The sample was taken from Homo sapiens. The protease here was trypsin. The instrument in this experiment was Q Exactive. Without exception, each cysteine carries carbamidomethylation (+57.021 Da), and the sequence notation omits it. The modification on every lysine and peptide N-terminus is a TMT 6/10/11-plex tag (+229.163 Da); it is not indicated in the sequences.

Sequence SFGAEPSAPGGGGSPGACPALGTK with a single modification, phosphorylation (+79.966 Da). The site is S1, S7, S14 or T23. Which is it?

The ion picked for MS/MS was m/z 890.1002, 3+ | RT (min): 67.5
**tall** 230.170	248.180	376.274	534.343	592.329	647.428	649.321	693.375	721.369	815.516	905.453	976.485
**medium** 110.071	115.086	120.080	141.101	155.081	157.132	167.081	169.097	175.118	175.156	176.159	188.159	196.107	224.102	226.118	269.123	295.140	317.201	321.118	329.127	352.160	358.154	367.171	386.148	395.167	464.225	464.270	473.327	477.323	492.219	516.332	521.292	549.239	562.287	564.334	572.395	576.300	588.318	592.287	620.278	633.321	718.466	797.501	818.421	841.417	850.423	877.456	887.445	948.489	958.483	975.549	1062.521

The modification resides on S14; written in full, SFGAEPSAPGGGGS[+79.9663]PGACPALGTK. Localization to S14 is in line with b7 at 905.453 and b8 at 976.485; localization to S7 is not. The site that agrees with y3 at 534.343, y4 at 647.428 and y6 at 815.516 is S14 and not T23. Judged by b3 at 521.292, b7 at 905.453 and b8 at 976.485, the fit is to S14 and not to S1.

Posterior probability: 99%
Identified fragments: [(120.080, "imm(F)"), (141.101, "int(AP-CO)"), (155.081, "int(PG)"), (169.097, "int(AP)"), (226.118, "int(APG)"), (230.170, "intact tag"), (269.123, "int(PGGG)"), (317.201, "b1"), (329.127, "int(ACP)"), (376.274, "y1"), (386.148, "int(PGAC)"), (464.270, "b2"), (477.323, "y2"), (516.332, "y3-H2O"), (521.292, "b3"), (534.343, "y3"), (564.334, "a4"), (592.329, "b4"), (647.428, "y4"), (693.375, "a5"), (718.466, "y5"), (721.369, "b5"), (797.501, "y6-H2O"), (815.516, "y6"), (818.421, "b6"), (877.456, "a7"), (887.445, "b7-H2O"), (905.453, "b7"), (958.483, "b8-H2O"), (975.549, "y7"), (976.485, "b8")]